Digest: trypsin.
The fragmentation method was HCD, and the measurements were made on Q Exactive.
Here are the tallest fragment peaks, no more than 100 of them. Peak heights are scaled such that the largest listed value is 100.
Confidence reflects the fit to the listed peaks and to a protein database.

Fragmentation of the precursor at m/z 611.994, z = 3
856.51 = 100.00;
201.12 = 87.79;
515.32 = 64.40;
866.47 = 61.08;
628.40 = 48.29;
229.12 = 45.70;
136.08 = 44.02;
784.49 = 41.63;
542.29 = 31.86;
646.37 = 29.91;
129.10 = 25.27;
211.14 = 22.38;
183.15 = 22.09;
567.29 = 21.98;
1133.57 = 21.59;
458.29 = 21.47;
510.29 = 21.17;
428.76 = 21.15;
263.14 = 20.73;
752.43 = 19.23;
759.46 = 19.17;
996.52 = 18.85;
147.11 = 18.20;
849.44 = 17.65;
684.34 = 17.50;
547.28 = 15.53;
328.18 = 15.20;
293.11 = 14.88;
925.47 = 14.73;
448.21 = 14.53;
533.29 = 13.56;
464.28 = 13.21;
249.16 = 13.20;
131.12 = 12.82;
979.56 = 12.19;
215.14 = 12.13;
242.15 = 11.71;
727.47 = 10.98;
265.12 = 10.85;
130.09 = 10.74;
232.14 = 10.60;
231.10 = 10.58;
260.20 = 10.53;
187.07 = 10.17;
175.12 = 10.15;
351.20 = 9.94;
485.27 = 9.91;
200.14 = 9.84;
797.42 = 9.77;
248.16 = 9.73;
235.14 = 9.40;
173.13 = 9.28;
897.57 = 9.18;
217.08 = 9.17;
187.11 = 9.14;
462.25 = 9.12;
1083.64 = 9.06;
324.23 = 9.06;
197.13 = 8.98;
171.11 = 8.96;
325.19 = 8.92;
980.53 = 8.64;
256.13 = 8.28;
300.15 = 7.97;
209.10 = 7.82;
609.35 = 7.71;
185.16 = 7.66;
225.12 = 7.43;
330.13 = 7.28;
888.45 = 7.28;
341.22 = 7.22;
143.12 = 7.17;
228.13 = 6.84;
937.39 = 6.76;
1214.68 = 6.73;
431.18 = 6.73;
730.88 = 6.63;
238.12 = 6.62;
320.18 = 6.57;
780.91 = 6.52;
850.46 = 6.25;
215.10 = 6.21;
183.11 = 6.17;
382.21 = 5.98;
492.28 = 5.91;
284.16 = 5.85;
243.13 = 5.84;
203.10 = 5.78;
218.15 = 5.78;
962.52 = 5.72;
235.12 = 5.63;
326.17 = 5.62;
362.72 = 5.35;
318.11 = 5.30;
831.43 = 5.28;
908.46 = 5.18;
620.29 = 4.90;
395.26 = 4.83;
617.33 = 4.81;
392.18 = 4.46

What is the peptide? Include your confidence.
DIVYEMGELGVLGPTIK
Conf.: 0.99

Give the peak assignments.
ion	m/z
y1	147.11
y2	260.20
y4	458.29
y5	515.32
y6	628.40
y7	727.47
y8	784.49
y9	897.57
y11	1083.64
y12	1214.68
b2	229.12
b3	328.18
b5	620.29
b8	937.39
y1-H2O	129.10
y1-NH3	130.09
y5-H2O++	249.16
a2	201.12
int GPT-H2O	238.12
int GPT	256.13
int GEL	300.15
int EMG	318.11
int VYE	392.18
imm(Y)	136.08
Probably co-isolated: KEGGLGPLNIPLLADVTK, 3+, precursor 612.36. Ions: y2 248.16, y4 462.25, b5 485.27, y5 533.29, b6 542.29, y6 646.37, b8 752.43, y7 759.46, y8 856.51, b9 866.47